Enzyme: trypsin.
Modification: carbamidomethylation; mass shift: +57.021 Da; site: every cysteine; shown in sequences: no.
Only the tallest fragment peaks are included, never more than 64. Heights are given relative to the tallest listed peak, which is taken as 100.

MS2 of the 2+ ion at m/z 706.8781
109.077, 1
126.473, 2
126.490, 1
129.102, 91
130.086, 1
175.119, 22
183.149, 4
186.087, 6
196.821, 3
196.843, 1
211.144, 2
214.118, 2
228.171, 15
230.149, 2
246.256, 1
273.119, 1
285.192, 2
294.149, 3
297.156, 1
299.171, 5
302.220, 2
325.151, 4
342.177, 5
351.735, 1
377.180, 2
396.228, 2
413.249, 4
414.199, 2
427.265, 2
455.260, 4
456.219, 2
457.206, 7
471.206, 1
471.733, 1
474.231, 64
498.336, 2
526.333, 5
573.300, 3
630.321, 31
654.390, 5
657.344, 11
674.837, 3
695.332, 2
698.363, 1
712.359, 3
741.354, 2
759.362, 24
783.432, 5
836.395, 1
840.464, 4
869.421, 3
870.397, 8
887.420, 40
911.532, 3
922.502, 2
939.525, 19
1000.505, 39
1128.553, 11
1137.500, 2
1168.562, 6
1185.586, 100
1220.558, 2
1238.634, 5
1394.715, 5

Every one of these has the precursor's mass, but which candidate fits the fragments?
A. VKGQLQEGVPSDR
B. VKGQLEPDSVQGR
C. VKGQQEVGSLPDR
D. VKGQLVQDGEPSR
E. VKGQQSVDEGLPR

A
Tally of matched b and y ions: 19 for A, 11 for B, 9 for C, 11 for D and 9 for E.

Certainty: 99%
Ion assignments:
- y1+, 175.12
- int. GQ, 186.09
- b2-NH3+, 211.14
- b2+, 228.17
- y2-NH3+, 273.12
- b3+, 285.19
- int. GQL, 299.17
- y3+, 377.18
- b4-NH3+, 396.23
- b4+, 413.25
- int. QEGV, 414.20
- int. KGQL, 427.27
- y4-H2O+, 456.22
- y4-NH3+, 457.21
- y4+, 474.23
- a5+, 498.34
- b5+, 526.33
- y5+, 573.30
- y6+, 630.32
- b6+, 654.39
- y12++, 657.34
- prec-NH3++, 698.36
- y7-H2O+, 741.35
- y7+, 759.36
- b7+, 783.43
- b8+, 840.46
- y8-NH3+, 870.40
- y8+, 887.42
- a9+, 911.53
- b9-NH3+, 922.50
- b9+, 939.53
- y9+, 1000.51
- y11-NH3+, 1168.56
- y11+, 1185.59
- b12+, 1238.63